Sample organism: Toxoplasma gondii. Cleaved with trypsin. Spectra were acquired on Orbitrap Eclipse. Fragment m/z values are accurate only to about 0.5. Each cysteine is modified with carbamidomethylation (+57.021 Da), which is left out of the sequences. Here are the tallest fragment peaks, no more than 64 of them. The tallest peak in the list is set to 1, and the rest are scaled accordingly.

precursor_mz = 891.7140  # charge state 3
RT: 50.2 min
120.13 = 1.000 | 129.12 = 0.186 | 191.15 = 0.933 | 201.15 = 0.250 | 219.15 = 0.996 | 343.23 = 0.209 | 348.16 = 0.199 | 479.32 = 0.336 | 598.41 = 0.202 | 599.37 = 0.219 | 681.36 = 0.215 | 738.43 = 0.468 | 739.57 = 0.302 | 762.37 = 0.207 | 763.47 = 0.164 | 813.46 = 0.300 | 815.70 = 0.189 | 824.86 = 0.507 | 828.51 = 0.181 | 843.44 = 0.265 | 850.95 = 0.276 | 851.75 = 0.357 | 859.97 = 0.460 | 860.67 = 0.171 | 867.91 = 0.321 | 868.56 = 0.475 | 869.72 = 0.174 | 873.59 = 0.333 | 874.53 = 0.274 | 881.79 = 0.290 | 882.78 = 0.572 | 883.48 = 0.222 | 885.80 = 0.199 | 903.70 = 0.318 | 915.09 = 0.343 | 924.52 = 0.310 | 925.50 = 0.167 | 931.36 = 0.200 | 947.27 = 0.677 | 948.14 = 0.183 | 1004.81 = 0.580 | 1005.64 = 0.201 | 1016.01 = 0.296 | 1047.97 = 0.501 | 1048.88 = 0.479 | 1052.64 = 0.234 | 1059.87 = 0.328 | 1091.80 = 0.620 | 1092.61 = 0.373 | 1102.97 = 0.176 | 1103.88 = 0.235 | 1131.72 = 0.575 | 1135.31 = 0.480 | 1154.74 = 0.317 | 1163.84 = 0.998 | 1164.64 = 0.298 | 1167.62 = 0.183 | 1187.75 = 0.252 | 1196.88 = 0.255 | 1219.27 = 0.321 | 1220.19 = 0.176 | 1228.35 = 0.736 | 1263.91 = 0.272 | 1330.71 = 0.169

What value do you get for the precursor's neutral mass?
Taking the proton mass 1.00728 off the m/z and then multiplying by 3 gives 2672.120 Da.

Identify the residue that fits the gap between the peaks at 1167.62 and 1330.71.
Spacing 163.09 -> tyrosine (Y), residue mass 163.06.

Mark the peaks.
F immonium = 120.13 | y1-H2O = 129.12 | a2 = 191.15 | b2-H2O = 201.15 | b2 = 219.15 | b3 = 348.16 | y5 = 479.32 | y7 = 681.36 | y8 = 738.43 | y15(2+) = 824.86 | y16(2+) = 867.91 | precursor-H2O(3+) = 885.80 | y17(2+) = 903.70 | y9 = 924.52 | y9+i = 925.50 | y18(2+) = 947.27 | y19(2+) = 1004.81 | y20(2+) = 1047.97 | y10 = 1052.64 | y21(2+) = 1091.80 | y22(2+) = 1135.31 | y23(2+) = 1163.84 | y11 = 1167.62 | y24(2+) = 1228.35 | y25(2+) or b25(2+) = 1263.91 | y12 = 1330.71

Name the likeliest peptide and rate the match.
FAEGSSSDSASGLM(ox)YDKWGSDTSSGK (0.99)

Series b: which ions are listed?
b2 and b3.